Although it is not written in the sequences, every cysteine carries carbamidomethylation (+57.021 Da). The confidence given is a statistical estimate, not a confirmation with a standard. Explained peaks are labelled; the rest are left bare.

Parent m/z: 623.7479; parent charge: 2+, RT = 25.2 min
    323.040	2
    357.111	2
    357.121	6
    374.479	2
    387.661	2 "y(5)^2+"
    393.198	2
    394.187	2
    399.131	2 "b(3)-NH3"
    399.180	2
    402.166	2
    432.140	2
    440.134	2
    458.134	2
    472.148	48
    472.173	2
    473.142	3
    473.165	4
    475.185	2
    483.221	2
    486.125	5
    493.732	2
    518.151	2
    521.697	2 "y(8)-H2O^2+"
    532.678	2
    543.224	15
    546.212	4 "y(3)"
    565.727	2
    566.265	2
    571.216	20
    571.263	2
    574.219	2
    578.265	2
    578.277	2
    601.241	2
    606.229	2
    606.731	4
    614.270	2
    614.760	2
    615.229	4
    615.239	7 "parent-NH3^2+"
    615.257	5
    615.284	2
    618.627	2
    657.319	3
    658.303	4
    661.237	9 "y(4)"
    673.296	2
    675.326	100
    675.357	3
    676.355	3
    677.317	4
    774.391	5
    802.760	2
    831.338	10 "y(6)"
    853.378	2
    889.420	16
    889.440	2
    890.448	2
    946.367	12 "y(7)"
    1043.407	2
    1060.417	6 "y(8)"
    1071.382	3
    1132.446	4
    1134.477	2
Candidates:
#1 WNDGLDQY(ph)R, probability 0.90
PTMs: phosphorylation on Y8 | Molecular formula: C51H72N15O20P | Calculated mass: 1245.4816 Da | Precursor error: -0.3 ppm | Share of listed intensity explained: 14% | Bond coverage: 6 of 8 | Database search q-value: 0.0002 | Residues whose order the peaks leave open: Q7-R9

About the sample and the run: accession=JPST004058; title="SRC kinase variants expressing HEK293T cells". Sample organism: Homo sapiens. Conditions of this sample: strain: HEK293T; material: cell lysate; extract: TiO2 phosphopeptide enrichment. Digestion was done with trypsin.